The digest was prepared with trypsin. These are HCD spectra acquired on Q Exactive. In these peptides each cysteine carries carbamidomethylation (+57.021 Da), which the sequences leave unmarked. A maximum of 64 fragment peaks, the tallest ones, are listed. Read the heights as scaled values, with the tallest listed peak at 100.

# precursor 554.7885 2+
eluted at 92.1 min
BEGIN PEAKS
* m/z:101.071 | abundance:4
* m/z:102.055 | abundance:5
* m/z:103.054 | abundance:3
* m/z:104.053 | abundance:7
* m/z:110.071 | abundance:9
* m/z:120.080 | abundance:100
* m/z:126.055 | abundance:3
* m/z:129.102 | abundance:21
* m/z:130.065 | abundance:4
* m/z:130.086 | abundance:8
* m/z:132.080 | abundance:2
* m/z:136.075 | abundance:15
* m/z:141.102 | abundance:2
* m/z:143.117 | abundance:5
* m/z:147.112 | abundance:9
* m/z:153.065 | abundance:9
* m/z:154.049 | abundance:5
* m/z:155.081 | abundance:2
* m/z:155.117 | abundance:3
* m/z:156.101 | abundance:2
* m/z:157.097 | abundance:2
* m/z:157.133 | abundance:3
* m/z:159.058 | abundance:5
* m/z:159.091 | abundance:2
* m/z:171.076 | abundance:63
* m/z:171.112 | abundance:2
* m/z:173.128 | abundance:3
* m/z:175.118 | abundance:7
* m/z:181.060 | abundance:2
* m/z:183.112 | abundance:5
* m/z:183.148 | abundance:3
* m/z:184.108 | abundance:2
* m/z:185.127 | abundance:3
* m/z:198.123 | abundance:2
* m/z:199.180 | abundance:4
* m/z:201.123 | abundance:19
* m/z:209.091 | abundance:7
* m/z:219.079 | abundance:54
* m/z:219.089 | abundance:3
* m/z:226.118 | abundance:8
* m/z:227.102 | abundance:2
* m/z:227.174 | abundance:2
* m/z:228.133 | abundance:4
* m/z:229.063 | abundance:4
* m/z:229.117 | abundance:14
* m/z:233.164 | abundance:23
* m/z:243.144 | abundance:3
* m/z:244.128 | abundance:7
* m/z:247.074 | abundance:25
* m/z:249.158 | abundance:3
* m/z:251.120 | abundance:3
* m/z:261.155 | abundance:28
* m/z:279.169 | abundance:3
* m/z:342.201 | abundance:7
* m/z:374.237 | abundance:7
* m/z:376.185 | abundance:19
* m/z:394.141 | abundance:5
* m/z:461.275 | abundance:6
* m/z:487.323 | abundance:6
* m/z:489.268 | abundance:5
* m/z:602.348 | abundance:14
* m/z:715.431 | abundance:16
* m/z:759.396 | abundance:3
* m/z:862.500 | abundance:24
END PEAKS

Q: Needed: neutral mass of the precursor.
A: 1107.562 Da, found by subtracting 1.00728 from the m/z and multiplying the difference by 2.

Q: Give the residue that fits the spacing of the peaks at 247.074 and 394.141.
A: The two peaks differ by 147.067; this matches phenylalanine (F), residue mass 147.068.

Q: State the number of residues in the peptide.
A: Length: 9 residues.

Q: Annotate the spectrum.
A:
147.112: y1 +K
261.155: y2 +N
374.237: y3 +I
487.323: y4 +I
602.348: y5 +D
715.431: y6 +I
862.500: y7 +F
247.074: b2 +DM
394.141: b3 +F
129.102: y1-H2O
130.086: y1-NH3
243.144: y2-H2O
244.128: y2-NH3
229.063: b2-H2O
219.079: a2
199.180: internal II-CO
201.123: internal ID-CO
227.174: internal II
228.133: internal IN
229.117: internal ID
342.201: internal IDI
376.185: internal FID
489.268: internal FIDI
104.053: Imm-M
120.080: Imm-F

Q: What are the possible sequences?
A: DMFIDIINK
Confidence: firm

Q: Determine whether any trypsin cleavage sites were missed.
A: No missed cleavages.

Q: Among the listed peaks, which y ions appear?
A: y1, y2, y3, y4, y5, y6 and y7.